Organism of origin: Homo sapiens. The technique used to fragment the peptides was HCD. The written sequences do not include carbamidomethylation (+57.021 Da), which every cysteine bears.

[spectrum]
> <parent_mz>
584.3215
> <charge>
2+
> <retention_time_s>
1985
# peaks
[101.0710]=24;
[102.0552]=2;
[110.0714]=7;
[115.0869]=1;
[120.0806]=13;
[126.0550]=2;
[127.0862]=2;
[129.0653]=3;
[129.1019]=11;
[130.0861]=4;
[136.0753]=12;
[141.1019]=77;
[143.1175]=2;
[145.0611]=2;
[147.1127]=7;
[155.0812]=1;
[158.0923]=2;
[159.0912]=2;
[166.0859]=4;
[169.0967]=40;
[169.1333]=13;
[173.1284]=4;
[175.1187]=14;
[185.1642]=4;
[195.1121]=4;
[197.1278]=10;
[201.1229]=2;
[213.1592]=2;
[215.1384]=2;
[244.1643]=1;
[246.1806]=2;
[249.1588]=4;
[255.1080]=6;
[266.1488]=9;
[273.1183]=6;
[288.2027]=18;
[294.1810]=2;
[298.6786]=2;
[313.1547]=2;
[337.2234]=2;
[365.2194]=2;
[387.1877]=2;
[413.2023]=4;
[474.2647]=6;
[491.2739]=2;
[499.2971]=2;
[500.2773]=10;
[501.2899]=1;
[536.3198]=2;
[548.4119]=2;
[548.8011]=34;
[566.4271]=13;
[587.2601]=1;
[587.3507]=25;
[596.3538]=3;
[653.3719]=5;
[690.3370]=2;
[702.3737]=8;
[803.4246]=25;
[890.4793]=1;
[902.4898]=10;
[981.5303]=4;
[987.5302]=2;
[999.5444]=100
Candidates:
1) APPVTDLGELR	almost certain
Mods: none
Formula: C51H86N14O17
Theoretical neutral mass: 1166.6295 Da
Share of listed intensity explained: 72%
Backbone bonds with an ion: 9 of 10
Protein: Oxygen-dependent coproporphyrinogen-III oxidase, mitochondrial (CPOX, P36551)
Protein positions: 132-142
Order not shown by the fragments: G8-E9
Fragment ions: 175.1187: y1; 288.2027: y2; 474.2647: y4; 587.3507: y5; 294.1810: y5²⁺; 702.3737: y6; 803.4246: y7; 902.4898: y8; 999.5444: y9; 500.2773: y9²⁺; 548.8011: y10²⁺; 169.0967: b2; 266.1488: b3; 365.2194: b4; 158.0923: y1-NH3; 981.5303: y9-H2O; 491.2739: y9-H2O²⁺; 141.1019: a2; 337.2234: a4; 169.1333: int PV-CO; 173.1284: int VT-CO; 195.1121: int PP; 197.1278: int PV; 201.1229: int VT; 387.1877: int TDLG; 413.2023: int PVTD; 102.0552: immonium E